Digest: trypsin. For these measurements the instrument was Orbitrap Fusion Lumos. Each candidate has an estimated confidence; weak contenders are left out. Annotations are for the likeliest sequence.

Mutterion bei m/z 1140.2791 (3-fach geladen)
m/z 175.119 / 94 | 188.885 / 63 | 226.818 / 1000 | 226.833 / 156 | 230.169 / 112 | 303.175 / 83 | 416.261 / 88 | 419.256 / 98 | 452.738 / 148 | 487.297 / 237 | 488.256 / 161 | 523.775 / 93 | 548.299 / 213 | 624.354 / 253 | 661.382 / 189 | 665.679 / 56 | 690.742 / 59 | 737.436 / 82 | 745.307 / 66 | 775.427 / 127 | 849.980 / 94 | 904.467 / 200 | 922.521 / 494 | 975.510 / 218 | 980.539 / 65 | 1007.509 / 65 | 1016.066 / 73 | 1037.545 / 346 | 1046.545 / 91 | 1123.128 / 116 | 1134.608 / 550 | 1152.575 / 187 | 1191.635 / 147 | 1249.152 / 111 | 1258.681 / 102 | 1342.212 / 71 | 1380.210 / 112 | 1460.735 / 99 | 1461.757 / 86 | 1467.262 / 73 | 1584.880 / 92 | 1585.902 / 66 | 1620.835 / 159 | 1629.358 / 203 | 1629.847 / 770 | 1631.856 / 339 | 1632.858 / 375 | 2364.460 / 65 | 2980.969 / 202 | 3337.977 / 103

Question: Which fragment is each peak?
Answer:
175.119,y1
303.175,y2
416.261,y3
487.297,y4
624.354,y5
737.436,y6
922.521,y8
1037.545,y9
1152.575,y10
1584.880,y11
419.256,b1
548.299,b2
661.382,b3
775.427,b4
904.467,b5
975.510,b6
1046.545,b7
1460.735,b11
1191.635,b16²⁺
1249.152,b17²⁺
1134.608,precursor-NH3³⁺

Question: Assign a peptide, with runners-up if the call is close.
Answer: [TMTpro]-NELNEAAETLANFLK[TMTpro]DDANIHAIQR
Certainty: confident, 99%
Other candidates: none found

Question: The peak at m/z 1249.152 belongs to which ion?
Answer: The identity of the m/z 1249.152 peak is b17²⁺: the first 17 residues (NELNEAAETLANFLKDD), charge 2+.